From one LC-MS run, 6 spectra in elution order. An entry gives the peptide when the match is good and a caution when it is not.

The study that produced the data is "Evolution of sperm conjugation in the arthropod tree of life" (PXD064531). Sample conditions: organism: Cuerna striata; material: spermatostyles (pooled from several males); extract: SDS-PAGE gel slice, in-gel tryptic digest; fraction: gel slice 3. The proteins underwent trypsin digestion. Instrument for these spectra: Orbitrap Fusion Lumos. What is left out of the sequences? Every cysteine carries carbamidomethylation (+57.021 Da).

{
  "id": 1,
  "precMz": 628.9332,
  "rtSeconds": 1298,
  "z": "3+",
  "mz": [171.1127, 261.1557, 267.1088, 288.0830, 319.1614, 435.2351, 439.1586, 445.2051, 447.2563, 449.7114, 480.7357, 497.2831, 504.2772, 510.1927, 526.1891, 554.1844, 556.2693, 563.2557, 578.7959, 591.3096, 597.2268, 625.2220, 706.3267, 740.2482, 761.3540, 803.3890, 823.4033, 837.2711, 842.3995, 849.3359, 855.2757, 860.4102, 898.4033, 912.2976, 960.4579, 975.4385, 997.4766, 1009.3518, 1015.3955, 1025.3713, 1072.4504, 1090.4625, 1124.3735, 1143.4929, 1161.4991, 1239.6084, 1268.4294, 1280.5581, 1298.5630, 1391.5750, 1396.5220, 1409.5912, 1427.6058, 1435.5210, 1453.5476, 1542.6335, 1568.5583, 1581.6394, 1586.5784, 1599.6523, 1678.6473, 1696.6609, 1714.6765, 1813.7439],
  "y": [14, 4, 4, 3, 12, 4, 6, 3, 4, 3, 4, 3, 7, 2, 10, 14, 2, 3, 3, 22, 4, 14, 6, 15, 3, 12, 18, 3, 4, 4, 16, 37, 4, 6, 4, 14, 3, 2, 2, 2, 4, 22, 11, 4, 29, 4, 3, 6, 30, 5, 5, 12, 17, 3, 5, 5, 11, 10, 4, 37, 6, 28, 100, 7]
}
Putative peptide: unassigned

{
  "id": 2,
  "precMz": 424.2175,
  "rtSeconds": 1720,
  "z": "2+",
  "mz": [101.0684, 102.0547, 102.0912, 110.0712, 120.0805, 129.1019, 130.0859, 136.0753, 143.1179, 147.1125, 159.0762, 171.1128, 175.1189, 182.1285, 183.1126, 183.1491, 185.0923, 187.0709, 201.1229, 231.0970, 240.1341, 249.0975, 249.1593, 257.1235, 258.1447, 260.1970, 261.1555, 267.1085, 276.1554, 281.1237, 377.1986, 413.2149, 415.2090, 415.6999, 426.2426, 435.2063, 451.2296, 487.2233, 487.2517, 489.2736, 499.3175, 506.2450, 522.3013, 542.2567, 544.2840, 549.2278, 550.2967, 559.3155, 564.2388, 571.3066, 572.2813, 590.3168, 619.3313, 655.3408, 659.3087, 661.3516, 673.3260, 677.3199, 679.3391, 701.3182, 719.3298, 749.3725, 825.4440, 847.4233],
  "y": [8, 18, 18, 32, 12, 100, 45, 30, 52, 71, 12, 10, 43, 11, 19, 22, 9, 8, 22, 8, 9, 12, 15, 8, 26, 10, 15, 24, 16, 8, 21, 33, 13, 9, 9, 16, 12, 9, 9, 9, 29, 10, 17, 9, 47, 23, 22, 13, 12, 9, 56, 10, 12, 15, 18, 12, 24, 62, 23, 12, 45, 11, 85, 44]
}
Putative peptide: GLLEHEK and a sodium ion in place of a proton (+21.982 Da), position not fixed by the fragments, fairly confident, 90%
Explained peaks:
102.0547,E immonium
110.0712,H immonium
129.1019,y1-H2O
130.0859,y1-NH3
143.1179,a2
147.1125,y1
171.1128,b2
258.1447,y2-H2O
276.1554,y2
413.2149,y3
415.2090,p-H2O++
415.6999,p-NH3++
544.2840,a5
564.2388,y4
572.2813,b5
659.3087,y5-H2O
673.3260,a6
677.3199,y5
701.3182,b6
847.4233,p

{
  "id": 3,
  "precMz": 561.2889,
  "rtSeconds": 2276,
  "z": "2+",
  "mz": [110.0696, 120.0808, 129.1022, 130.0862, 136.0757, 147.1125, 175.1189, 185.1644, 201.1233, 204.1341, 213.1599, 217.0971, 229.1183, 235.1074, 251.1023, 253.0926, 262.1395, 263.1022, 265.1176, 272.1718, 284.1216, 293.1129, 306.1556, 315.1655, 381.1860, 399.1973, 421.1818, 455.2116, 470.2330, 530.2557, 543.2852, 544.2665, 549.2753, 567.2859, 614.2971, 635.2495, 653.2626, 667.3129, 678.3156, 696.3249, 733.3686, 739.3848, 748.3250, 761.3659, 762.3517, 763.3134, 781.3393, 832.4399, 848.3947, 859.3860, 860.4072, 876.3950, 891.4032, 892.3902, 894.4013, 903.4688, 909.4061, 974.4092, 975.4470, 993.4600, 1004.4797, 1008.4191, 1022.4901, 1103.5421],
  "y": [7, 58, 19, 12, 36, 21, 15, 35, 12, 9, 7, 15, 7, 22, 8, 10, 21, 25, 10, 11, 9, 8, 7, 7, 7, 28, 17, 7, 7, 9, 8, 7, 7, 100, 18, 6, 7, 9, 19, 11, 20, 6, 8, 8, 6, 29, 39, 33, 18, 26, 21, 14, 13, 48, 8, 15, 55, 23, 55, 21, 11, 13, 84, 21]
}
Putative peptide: VLQNHFVDK and a sodium ion in place of a proton (+21.982 Da), position not fixed by the fragments, fairly confident, 90%
Explained peaks:
110.0696,H immonium
120.0808,F immonium
129.1022,y1-H2O
130.0862,y1-NH3
147.1125,y1
185.1644,a2
213.1599,b2
284.1216,y2
455.2116,y7++
530.2557,y4
667.3129,y5
739.3848,b6
891.4032,y7-H2O
892.3902,y7-NH3
909.4061,y7
975.4470,b8
1004.4797,y8-H2O
1022.4901,y8

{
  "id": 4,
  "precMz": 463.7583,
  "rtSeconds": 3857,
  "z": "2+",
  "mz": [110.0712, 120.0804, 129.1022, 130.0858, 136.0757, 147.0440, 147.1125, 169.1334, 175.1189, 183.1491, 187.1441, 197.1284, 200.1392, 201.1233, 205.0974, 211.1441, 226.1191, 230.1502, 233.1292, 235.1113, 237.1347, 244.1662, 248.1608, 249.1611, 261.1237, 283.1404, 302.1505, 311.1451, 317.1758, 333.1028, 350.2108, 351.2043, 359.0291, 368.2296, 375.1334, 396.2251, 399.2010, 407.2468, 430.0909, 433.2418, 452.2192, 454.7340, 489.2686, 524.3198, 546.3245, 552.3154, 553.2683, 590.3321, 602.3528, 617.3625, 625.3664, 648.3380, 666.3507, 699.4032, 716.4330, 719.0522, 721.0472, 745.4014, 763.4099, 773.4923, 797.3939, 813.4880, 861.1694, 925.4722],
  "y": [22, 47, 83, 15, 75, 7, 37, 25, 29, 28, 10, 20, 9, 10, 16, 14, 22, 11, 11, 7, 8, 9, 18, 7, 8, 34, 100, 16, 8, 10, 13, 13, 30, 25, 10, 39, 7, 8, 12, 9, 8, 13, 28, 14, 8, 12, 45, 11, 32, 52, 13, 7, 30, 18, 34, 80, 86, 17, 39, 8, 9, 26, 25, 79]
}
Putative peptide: no reliable match

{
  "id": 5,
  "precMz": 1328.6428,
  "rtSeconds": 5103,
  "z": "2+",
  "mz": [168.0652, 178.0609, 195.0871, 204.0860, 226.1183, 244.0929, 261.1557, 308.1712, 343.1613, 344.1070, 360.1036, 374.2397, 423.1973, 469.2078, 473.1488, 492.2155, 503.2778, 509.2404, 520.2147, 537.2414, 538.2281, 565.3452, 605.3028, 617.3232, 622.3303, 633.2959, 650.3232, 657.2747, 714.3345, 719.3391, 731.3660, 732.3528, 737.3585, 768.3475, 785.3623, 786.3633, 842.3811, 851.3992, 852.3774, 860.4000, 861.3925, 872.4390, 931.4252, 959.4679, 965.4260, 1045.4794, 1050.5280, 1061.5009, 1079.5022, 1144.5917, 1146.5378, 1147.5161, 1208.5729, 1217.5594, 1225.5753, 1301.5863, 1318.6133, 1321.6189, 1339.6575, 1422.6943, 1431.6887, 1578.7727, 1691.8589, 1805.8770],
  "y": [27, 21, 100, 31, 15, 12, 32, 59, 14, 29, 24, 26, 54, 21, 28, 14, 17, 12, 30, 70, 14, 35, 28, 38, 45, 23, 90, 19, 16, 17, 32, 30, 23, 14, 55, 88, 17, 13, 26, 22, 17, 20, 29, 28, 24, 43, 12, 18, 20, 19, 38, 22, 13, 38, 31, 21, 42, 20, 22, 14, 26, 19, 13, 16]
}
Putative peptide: GHLDNISNNLFLTATNAENNELNK, fairly confident, 90%
Error: -6.7 ppm
Residues whose order the peaks leave open: G1-H2, N16-A17, N23-K24
Explained peaks:
195.0871,b2
244.0929,internal-EN
261.1557,y2
308.1712,b3
343.1613,internal-LDN
374.2397,y3
423.1973,b4
503.2778,y4
520.2147,b5-NH3
537.2414,b5
617.3232,y5
622.3303,a6
633.2959,b6-NH3
650.3232,b6
714.3345,y6-NH3
719.3391,b7-H2O
731.3660,y6
737.3585,b7
851.3992,b8
860.4000,y7
965.4260,b9
1045.4794,y9
1061.5009,b10-NH3
1146.5378,y10
1208.5729,b11-NH3
1217.5594,y11
1225.5753,b11
1301.5863,y12-NH3
1318.6133,y12
1422.6943,b13-NH3
1431.6887,y13
1578.7727,y14
1691.8589,y15
1805.8770,y16

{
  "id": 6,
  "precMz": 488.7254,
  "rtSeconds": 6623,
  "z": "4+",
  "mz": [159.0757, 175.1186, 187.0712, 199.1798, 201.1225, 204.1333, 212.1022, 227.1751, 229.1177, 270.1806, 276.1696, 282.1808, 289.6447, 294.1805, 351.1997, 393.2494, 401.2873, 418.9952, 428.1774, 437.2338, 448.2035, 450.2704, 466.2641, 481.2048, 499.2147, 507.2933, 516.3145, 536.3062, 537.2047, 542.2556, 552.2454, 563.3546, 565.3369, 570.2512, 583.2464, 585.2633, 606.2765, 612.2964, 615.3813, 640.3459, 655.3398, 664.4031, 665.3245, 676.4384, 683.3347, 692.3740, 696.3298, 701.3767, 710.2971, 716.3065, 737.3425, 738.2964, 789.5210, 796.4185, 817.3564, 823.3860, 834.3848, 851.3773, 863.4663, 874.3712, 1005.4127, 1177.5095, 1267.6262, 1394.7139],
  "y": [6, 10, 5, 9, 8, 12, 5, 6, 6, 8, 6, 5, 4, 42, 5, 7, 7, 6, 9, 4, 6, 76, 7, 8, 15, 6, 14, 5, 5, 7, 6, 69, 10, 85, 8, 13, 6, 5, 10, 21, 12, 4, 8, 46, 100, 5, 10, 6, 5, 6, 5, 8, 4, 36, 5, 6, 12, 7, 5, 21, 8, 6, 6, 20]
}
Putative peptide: PNWAHIDLMGTMHEDGK, fairly confident, 90%
Error: +0.4 ppm
Residues whose order the peaks leave open: P1-N2, W3-H5, I6-D7, E14-D15, G16-K17
Explained peaks:
204.1333,y2
212.1022,b2
448.2035,y4
585.2633,y5
606.2765,b5
716.3065,y6
817.3564,y7
834.3848,b7
874.3712,y8
1005.4127,y9